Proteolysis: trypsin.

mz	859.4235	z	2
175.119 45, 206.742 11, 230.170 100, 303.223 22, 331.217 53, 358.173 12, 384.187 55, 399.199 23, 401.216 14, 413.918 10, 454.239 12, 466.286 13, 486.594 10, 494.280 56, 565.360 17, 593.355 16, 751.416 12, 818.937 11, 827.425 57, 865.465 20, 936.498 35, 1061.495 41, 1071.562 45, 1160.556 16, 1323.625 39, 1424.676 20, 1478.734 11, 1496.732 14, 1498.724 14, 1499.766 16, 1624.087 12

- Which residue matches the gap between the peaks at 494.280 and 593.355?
  The spacing comes out at 99.075. That corresponds to valine (V), residue mass 99.068.

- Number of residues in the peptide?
  A total of 13 residues.

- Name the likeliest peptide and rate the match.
  (tmt)-TYVGTNAYM(ox)APER (very high, 99%)

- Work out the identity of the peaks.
  175.119 y1, 230.170 cleaved tag, 303.223 a1, 331.217 b1, 384.187 y3-NH3, 401.216 y3, 454.239 y4-H2O, 466.286 a2, 494.280 b2, 565.360 a3, 593.355 b3, 751.416 b5, 827.425 p-CH4SO++, 865.465 b6, 936.498 b7, 1061.495 y10-CH4SO, 1323.625 y12-CH4SO

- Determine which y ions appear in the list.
  y1 and y3.

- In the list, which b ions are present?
  b1, b2, b3, b5, b6 and b7.

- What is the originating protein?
  Dual specificity mitogen-activated protein kinase kinase 5 (MAP2K5, Q13163), residues 315 to 327.